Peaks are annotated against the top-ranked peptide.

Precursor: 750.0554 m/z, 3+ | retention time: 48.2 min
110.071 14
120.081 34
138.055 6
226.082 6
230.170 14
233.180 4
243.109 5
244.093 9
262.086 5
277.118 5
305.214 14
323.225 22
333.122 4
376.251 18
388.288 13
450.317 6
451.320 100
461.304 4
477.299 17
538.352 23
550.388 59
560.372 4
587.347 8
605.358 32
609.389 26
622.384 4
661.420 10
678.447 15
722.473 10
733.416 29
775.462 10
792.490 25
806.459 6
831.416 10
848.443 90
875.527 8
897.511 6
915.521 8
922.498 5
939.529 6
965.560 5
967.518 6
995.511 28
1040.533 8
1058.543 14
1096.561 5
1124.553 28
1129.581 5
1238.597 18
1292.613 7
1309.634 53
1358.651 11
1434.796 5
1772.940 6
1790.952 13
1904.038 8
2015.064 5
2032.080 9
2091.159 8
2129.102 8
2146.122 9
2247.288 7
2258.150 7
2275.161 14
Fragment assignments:
120.081  F immonium
243.109  internal-NQ
244.093  internal-QD
262.086  internal-M[Oxidation]N
277.118  internal-FE
305.214  intact tag
333.122  internal-NAM[Oxidation]
376.251  b(1)
451.320  y(1)
477.299  b(2)
550.388  y(2)
587.347  b(3)-H2O
605.358  b(3)
661.420  y(3)-NH3
678.447  y(3)
733.416  b(4)
775.462  y(4)-NH3
792.490  y(4)
831.416  b(5)-NH3
848.443  b(5)
875.527  y(5)-CH4SO
922.498  y(5)-NH3
939.529  y(5)
967.518  a(6)
995.511  b(6)
1096.561  a(7)
1124.553  b(7)
1238.597  b(8)
1292.613  b(9)-NH3
1309.634  b(9)
Suggested sequence: [TMTpro]-ATQQDFENAM[Oxidation]NQVK[TMTpro]
Confidence: high, 99%
PTMs: a TMTpro tag on the N-terminus, oxidation on M10 and a TMTpro tag on K14
Monoisotopic mass: 2247.1451 Da
Explained intensity: 68%
Backbone bonds with an ion: 13 of 13
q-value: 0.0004
Source protein: Enoyl-CoA delta isomerase 2 (Eci2, Q5XIC0)
Protein positions: 36-49
Residues the ladder does not order: none

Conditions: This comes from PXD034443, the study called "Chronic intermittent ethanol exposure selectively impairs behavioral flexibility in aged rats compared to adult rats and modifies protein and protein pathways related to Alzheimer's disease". The sample was taken from Rattus norvegicus. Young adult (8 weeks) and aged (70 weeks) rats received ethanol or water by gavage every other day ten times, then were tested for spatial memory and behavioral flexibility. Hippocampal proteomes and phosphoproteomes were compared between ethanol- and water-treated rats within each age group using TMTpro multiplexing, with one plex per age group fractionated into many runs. Conditions of this sample: material: hippocampus; time: young adult (8 weeks old at start); tmt mix: ethanol gavage and water gavage rats; fraction: 20. The digesting enzyme was trypsin. Instrument used: Q Exactive HF.